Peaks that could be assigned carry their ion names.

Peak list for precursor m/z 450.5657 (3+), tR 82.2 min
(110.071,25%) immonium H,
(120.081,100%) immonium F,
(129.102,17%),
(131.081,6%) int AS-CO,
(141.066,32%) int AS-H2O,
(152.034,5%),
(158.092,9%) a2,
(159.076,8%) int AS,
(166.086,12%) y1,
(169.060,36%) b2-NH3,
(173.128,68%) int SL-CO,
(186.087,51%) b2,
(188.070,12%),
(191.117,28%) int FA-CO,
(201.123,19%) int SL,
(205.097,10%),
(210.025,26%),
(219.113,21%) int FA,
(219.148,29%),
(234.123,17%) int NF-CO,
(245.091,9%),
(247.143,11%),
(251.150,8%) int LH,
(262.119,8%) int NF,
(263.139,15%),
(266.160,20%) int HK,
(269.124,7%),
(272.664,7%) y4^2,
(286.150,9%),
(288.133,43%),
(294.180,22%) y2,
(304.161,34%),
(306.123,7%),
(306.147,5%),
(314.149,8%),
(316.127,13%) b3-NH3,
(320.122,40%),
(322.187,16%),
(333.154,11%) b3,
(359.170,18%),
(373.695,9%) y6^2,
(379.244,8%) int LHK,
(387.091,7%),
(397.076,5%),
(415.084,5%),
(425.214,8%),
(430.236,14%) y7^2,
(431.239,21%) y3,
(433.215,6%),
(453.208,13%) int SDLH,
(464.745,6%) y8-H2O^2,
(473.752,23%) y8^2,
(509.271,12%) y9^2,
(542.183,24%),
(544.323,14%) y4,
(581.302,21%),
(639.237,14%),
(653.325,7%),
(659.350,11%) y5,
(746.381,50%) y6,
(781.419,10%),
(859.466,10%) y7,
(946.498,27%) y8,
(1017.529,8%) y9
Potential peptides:
  ANFASLSDLHKF [near certain]
Modifications: none
Formula: C62H92N16O18
Calculated mass: 1348.6776 Da
Error: -1.7 ppm
Matched intensity: 64%
Backbone bonds with an ion: 10 of 11
Order taken from the database: A1-N2

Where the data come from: The sample is from Homo sapiens. Sample conditions: material: prefrontal cortex, sarkosyl-insoluble filament extract; clinical group: FTLD-TDP type C; extract: sarkosyl-insoluble, chymotrypsin digest; fraction: 1. Protein digestion was performed with chymotrypsin. The mass spectrometer used was Q Exactive Plus, with HCD as the fragmentation method.